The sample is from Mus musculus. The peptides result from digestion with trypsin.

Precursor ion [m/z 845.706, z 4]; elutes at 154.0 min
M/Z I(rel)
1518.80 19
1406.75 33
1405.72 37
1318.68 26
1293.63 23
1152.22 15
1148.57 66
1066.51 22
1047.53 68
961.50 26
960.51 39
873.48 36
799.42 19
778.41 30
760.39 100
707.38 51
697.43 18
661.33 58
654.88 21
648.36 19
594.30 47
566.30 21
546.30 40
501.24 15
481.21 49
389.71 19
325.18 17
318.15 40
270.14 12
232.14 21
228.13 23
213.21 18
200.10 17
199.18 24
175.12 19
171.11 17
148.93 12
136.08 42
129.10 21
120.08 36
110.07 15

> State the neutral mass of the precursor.
3378.795 Da; that is (m/z − 1.00728) times 4.

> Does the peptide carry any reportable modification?
Yes (oxidation on M3 and carbamidomethylation on C9).

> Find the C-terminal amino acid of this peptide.
The residue is arginine (R).

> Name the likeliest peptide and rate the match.
AVM(ox)YIIAQC(cam)VGAIVATAILSGITSSLVDNSLGR (prob. 99%)

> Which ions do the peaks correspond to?
136.08 immonium Y
171.11 b2
175.12 y1
200.10 int. AQ
228.13 int. VGA
232.14 y2
318.15 b3
481.21 b4
546.30 y5
566.30 a5
594.30 b5
661.33 y6
707.38 b6
760.39 y7
778.41 b7
873.48 y8
960.51 y9
1047.53 y10
1066.51 b9
1148.57 y11
1293.63 b12
1318.68 y13
1405.72 y14
1518.80 y15

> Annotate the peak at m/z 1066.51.
m/z: 1066.51 | Ion: b9 | Description: the first 9 residues (AVMYIIAQC), charge 1+

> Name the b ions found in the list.
b2, b3, b4, b5, b6, b7, b9 and b12.

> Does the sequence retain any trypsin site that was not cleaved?
Missed cleavages: none.